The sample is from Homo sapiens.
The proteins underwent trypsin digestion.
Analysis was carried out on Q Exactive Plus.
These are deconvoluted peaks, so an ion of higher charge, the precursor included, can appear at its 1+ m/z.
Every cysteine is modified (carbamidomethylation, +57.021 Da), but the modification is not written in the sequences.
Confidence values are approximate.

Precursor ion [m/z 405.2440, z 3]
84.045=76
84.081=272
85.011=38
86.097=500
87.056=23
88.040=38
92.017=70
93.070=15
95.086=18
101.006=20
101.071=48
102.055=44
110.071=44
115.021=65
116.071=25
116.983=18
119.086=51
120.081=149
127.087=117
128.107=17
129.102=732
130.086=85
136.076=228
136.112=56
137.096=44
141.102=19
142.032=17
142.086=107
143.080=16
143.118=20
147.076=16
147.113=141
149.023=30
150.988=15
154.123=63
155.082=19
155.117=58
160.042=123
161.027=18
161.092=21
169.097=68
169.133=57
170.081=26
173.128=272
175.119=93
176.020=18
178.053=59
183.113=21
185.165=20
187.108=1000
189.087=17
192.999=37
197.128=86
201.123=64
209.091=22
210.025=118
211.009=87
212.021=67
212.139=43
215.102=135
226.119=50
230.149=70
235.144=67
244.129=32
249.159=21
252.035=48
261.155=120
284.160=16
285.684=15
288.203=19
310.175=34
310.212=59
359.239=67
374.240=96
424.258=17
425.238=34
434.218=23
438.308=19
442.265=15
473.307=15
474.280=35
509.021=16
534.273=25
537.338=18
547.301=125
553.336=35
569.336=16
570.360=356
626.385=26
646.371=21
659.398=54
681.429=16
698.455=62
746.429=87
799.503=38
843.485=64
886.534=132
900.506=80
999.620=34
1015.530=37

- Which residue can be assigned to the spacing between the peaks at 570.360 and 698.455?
  Delta = 128.095; match: lysine (K) (residue mass 128.095).

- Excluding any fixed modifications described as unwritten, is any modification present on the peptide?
  No, there is none to report.

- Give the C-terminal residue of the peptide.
  K, that is, lysine.

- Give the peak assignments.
  y1	147.11
y2	261.16
y3	374.24
y4	473.31
y5	570.36
y5²⁺	285.68
y6	698.46
y7	799.50
y8	886.53
y9	999.62
b2	215.10
y1-H2O	129.10
y1-NH3	130.09
y2-NH3	244.13
y5-NH3	553.34
y6-NH3	681.43
b3-H2O	310.18
a1	88.04
a2	187.11
PVL internal	310.21
PVLN internal	424.26
KPVL internal	438.31
immonium K-NH3	84.08
immonium L/I	86.10
immonium N	87.06

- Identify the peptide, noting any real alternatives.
  1. DVLSTKPVLNK, 99%